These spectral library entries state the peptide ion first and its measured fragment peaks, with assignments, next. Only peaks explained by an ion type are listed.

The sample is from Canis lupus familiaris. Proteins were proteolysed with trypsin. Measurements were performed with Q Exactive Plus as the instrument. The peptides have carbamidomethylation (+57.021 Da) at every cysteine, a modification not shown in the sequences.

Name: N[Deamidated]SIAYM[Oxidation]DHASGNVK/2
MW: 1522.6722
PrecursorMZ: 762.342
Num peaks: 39
110.072 149 H immonium
136.076 536 Y immonium
147.113 796 y1
159.076 154 int AS
173.129 175 int SI-CO
175.071 116 a2
185.128 165 int IA
201.123 135 int SI
203.066 483 b2
246.181 235 y2
288.156 174 a3
298.139 999 b3-H2O
316.151 551 b3
356.691 131 y7++
359.193 177 a4
387.187 344 b4
417.244 222 y4
455.725 147 y9-CH4SO++
487.721 230 y9++
504.279 538 y5
537.258 342 y10-CH4SO++
569.252 375 y10++
572.776 361 y11-CH4SO++
575.316 515 y6
604.774 358 y11++
629.317 204 y12-CH4SO++
661.313 168 y12++
704.830 127 y13++
712.374 796 y7
730.343 180 parent-CH4SO++
827.399 542 y8
910.441 623 y9-CH4SO
956.410 119 b9-CH4SO
974.428 353 y9
1073.504 612 y10-CH4SO
1137.492 392 y10
1144.532 689 y11-CH4SO
1208.549 318 y11
1278.508 148 b12
Match confidence: secure

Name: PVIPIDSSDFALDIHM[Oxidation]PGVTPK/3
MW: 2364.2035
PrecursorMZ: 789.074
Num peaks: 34
169.134 588 a2
183.149 202 int IP-CO
185.128 46 int AL
197.129 999 b2
211.144 92 int IP
244.165 212 y2
251.150 17 int IH
254.150 17 int PGV
285.102 17 int HM[Oxidation]
310.213 117 b3
326.171 123 int PID
345.214 90 y3
355.196 31 int PGVT
405.122 22 int DSSD
413.201 43 int PIDS
598.356 233 y6
615.262 78 int PIDSSD
681.395 61 y7-CH4SO
686.008 17 y19+++
745.397 57 y7
818.456 49 y8-CH4SO
882.453 60 y8
931.534 41 y9-CH4SO
995.535 36 y9
1046.567 50 y10-CH4SO
1110.554 38 y10
1159.649 36 y11-CH4SO
1223.635 39 y11
1294.675 23 y12
1377.750 22 y13-CH4SO
1730.836 19 y16
1781.859 18 y17-CH4SO
1845.865 19 y17
2056.004 36 y19
Match confidence: secure

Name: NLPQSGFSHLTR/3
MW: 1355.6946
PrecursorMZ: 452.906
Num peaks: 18
101.071 184 Q immonium
110.072 409 H immonium
112.087 69 R-NH3 immonium
120.081 999 F immonium
175.119 651 y1
200.139 980 a2
228.134 144 b2
263.658 105 y4++
276.167 152 y2
377.197 101 y10+++
389.250 142 y3
507.758 142 y9-H2O++
526.309 110 y4
613.341 212 y5
817.435 184 y7
904.462 466 y8
1015.501 262 y9-NH3
1032.517 135 y9
Match confidence: secure

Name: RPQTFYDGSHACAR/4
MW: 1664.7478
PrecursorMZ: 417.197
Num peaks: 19
120.081 999 F immonium
136.076 824 Y immonium
175.119 423 y1
226.119 52 int PQ
251.103 39 int YD-CO
254.161 410 b2
279.098 52 int YD
382.220 161 b3
406.186 141 y3
455.273 143 a4
477.224 395 y4
483.268 217 b4
602.341 90 a5
614.283 401 y5
630.340 87 b5
701.322 49 y6
758.336 333 y7
873.364 334 y8
1036.428 115 y9
Match confidence: probable

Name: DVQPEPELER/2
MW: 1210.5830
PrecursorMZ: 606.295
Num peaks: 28
86.097 182 L/I immonium
88.040 32 a1
101.071 679 Q immonium
102.055 106 E immonium
112.087 27 R-NH3 immonium
175.119 329 y1
187.108 999 a2
199.108 108 int PE-CO
215.103 355 b2
226.118 25 int QP
227.102 150 int PE
228.134 26 int VQ
243.134 27 int EL
304.162 133 y2
315.166 41 a3
322.176 108 y5++
340.187 41 int PEL
343.161 82 b3
417.245 112 y3
435.224 24 y7++
469.232 39 int EPEL
490.246 271 y8-H2O++
546.287 66 y4
643.341 512 y5
772.381 64 y6
869.435 981 y7
980.465 74 y8-NH3
997.493 35 y8
Match confidence: probable